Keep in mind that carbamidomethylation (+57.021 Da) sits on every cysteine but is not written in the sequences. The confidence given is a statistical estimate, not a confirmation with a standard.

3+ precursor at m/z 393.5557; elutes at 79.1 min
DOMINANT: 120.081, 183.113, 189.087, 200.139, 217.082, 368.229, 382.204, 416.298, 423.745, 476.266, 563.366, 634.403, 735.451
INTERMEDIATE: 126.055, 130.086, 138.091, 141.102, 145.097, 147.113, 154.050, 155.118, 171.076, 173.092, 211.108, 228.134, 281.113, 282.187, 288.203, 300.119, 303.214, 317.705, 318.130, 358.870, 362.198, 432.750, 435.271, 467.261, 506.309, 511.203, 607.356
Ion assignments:
147.113	y1+
303.214	y2+
416.298	y3+
563.366	y4+
282.187	y4++
634.403	y5+
317.705	y5++
735.451	y6+
368.229	y6++
432.750	y7++
476.266	y8++
228.134	b2+
130.086	y1-NH3+
423.745	y7-H2O++
467.261	y8-H2O++
211.108	b2-NH3+
200.139	a2+
145.097	TA-CO internal
173.092	TA internal
189.087	SE-CO internal
217.082	SE internal
300.119	SET-H2O internal
318.130	SET internal
120.081	F immonium
Assignment: NLSETAFIRK (0.99)
Modifications: none
Molecular formula: C52H87N15O16
Theoretical neutral mass: 1177.6455 Da
Precursor error: -0.2 ppm
Bond coverage: 8 of 9
Protein: Phenazine biosynthesis-like domain-containing protein (PBLD, P30039)
Protein positions: 43-52
Species: Homo sapiens
Residues whose order the peaks leave open: N1-L2

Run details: The sample was sourced from Homo sapiens. The sample: method: Q Exactive, LC-MS/MS. Ion dissociation was performed by HCD.